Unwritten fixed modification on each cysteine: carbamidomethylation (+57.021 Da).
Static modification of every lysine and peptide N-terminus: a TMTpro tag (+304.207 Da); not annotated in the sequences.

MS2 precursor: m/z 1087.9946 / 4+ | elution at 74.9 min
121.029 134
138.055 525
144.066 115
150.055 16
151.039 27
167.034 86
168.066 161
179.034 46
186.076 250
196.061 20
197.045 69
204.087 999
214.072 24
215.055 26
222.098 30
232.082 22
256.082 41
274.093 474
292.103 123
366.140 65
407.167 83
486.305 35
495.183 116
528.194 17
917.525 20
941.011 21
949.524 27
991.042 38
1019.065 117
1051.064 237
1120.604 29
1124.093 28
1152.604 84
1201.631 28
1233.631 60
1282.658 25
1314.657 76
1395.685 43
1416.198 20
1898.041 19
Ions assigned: no ion series assigned
Plausible peptides: no peptide assigned
Neutral mass: 4347.949 Da

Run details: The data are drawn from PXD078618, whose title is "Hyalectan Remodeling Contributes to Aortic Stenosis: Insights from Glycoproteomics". The sample under study is from Homo sapiens. Conditions of this sample: material: aortic valve leaflet; extract: guanidine HCl extract, glycopeptide enriched (HILIC-Z); multiplexed groups: control valve, noncalcified and calcified regions of diseased valve, pooled reference. The proteins had been digested by trypsin. Spectra were acquired by HCD fragmentation; the instrument was Orbitrap Ascend.